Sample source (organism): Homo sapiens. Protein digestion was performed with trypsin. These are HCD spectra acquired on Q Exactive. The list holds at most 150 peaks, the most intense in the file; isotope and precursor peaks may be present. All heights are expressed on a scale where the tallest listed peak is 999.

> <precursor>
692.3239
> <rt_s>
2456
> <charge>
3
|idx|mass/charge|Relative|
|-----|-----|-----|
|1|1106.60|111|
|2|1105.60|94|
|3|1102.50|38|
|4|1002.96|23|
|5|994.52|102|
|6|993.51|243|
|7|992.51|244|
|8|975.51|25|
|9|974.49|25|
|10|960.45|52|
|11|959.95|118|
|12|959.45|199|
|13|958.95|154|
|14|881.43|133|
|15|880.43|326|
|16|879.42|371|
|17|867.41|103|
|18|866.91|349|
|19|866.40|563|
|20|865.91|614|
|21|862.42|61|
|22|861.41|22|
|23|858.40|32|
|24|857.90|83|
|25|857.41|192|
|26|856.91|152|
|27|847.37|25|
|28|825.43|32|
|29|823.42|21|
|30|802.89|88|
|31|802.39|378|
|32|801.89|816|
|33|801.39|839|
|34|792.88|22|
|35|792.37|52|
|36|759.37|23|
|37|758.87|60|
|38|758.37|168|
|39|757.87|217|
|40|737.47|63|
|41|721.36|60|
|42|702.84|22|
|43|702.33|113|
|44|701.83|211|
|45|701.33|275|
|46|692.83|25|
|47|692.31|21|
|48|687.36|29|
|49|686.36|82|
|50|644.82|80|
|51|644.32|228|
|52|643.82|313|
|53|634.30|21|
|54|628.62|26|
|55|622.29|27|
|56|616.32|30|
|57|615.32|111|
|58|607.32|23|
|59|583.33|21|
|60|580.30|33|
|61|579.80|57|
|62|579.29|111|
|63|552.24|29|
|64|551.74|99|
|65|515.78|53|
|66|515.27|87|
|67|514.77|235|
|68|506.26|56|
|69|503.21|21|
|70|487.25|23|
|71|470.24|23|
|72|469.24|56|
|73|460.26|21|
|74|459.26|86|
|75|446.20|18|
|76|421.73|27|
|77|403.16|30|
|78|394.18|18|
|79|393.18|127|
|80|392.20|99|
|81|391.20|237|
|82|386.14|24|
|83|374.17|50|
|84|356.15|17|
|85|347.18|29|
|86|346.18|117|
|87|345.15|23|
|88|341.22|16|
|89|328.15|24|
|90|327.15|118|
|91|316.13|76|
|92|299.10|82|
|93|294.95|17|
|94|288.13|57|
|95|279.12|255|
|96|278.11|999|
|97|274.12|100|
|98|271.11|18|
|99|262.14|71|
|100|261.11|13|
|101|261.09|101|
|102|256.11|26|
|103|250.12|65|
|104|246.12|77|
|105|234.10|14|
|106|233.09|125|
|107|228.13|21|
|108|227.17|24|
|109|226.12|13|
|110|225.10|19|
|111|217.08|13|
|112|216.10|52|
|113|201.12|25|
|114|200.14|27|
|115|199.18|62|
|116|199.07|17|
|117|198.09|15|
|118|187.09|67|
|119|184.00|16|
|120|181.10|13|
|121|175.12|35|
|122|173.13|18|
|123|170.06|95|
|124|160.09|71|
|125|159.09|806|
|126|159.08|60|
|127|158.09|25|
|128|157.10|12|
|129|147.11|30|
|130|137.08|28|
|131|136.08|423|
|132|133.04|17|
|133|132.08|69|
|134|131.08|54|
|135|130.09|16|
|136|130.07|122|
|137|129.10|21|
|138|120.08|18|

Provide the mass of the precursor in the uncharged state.
The neutral mass is 2073.950 Da, from (m/z − 1.00728) × 3.

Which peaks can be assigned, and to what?
175.12 is y1+ +R, 615.32 is y6+, 686.36 is y7+ +A, 421.73 is y8++ +R, 514.77 is y9++ +W, 579.29 is y10++ +E, 643.82 is y11++ +E, 701.33 is y12++ +D, 757.87 is y13++ +L, 801.39 is y14++ +S, 865.91 is y15++ +E, 958.95 is y16++ +W, 159.08 is b2+ +AS, 345.15 is b3+ +W, 158.09 is y1-NH3+, 825.43 is y8-NH3+, 506.26 is y9-NH3++, 792.88 is y14-NH3++, 856.91 is y15-H2O++, 327.15 is b3-H2O+, 131.08 is a2+, 173.13 is internal SL-CO, 199.07 is internal ES-H2O, 201.12 is internal SL, 217.08 is internal ES, 226.12 is internal PQ, 246.12 is internal SW-CO, 256.11 is internal SW-H2O, 274.12 is internal SW, 288.13 is internal WE-CO, 316.13 is internal WE, 403.16 is internal SWE, 159.09 is immonium W, 160.09 is immonium W isotope, 328.15 is b3-H2O+ isotope, 515.27 is y9++ isotope, 515.78 is y9++ 2nd isotope, 579.80 is y10++ isotope, 580.30 is y10++ 2nd isotope, 616.32 is y6+ isotope, 644.32 is y11++ isotope, 644.82 is y11++ 2nd isotope, 687.36 is y7+ isotope, 701.83 is y12++ isotope, 702.33 is y12++ 2nd isotope, 758.37 is y13++ isotope, 758.87 is y13++ 2nd isotope, 759.37 is y13++ 3rd isotope, 801.89 is y14++ isotope, 802.39 is y14++ 2nd isotope, 802.89 is y14++ 3rd isotope, 857.41 is y15-H2O++ isotope, 857.90 is y15-H2O++ 2nd isotope, 858.40 is y15-H2O++ 3rd isotope, 866.40 is y15++ isotope, 866.91 is y15++ 2nd isotope, 867.41 is y15++ 3rd isotope, 959.45 is y16++ isotope, 959.95 is y16++ 2nd isotope, 960.45 is y16++ 3rd isotope

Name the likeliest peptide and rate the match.
ASWESLDEEWRAPQAGSR (99%)

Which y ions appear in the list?
y1, y6, y7, y8, y9, y10, y11, y12, y13, y14, y15 and y16.

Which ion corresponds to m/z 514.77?
Identity of m/z 514.77: y9++ - the last 9 residues (WRAPQAGSR), charge 2+.

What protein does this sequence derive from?
Cdc42 effector protein 1 (CDC42EP1, Q00587), residues 349 to 366.

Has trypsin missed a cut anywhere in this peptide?
1, after R11.